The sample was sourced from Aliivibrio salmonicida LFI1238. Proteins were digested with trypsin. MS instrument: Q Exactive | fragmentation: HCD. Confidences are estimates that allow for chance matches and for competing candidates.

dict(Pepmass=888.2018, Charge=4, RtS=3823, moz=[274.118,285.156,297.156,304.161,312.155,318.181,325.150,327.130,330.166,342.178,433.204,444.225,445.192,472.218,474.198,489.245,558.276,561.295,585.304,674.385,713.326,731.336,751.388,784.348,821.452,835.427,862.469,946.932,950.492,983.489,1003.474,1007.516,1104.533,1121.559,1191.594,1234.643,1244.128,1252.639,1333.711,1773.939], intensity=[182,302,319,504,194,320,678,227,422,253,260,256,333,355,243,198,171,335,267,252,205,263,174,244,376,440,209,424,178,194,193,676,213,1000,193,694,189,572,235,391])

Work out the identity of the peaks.
285.156 is b3 | 304.161 is y2 | 312.155 is int LTD-H2O | 318.181 is int LGF | 325.150 is b4-NH3 | 327.130 is int PDN | 330.166 is int LTD | 342.178 is b4 | 433.204 is y3 | 445.192 is int TDLD | 472.218 is b5-NH3 | 474.198 is int PDNF | 489.245 is b5 | 561.295 is y4 | 585.304 is b6-NH3 | 674.385 is y5 | 731.336 is int PDNFKE | 821.452 is y6 | 835.427 is y21³⁺ | 950.492 is y7 | 983.489 is y25³⁺ | 1007.516 is y8 | 1104.533 is y9-NH3 | 1121.559 is y9 | 1234.643 is y10 | 1244.128 is y21-NH3²⁺ | 1252.639 is y21²⁺ | 1333.711 is y11 | 1773.939 is y15

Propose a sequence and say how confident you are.
GNLGFLTDLDPDNFKEPLTEVLNGEFIKEER
Estimated confidence: firm
Runners-up: n/a

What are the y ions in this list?
y2, y3, y4, y5, y6, y7, y8, y9, y10, y11, y15, y21 and y25.